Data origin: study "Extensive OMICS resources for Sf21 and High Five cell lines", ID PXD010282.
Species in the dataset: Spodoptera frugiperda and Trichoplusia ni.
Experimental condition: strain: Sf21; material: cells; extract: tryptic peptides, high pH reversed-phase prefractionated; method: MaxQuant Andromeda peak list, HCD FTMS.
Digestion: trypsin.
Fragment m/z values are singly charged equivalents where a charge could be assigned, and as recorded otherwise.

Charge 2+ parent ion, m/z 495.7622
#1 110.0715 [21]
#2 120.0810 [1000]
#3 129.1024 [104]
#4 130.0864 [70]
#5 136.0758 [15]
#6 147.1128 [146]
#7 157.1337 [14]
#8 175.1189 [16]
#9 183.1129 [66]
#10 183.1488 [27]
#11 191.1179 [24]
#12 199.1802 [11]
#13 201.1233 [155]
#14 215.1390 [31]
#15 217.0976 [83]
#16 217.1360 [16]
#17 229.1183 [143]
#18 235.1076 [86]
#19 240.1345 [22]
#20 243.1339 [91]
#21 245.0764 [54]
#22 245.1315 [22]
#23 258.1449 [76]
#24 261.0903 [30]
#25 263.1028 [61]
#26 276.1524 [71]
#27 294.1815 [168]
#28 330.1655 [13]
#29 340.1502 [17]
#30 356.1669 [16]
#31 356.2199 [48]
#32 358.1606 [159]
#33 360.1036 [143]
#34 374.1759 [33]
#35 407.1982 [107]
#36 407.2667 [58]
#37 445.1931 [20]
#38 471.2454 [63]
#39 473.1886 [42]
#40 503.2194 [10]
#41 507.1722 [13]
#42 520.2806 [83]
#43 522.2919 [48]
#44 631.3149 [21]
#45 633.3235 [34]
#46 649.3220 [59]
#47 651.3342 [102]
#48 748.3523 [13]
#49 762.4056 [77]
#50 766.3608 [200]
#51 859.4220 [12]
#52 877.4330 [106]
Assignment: IDIELMEK (high)
Mods: none; Elemental formula: C43H75N9O15S; Theoretical neutral mass: 989.5103 Da; Mass error: -0.5 ppm; Cleavages seen: 7 of 7; Measured neutral mass: 989.510 Da
Ion assignments:
y1-H2O: 129.1024
y1-NH3: 130.0864
y1: 147.1128
a2: 201.1233
b2: 229.1183
y2-H2O: 258.1449
y2: 276.1524
DIE-H2O internal: 340.1502
ELM-H2O internal: 356.1669
IEL internal: 356.2199
DIE internal: 358.1606
ELM internal: 374.1759
y3: 407.1982
b4: 471.2454
ELME internal: 503.2194
y4: 520.2806
y5-H2O: 631.3149
y5: 649.3220
y6: 762.4056
y7-H2O: 859.4220
y7: 877.4330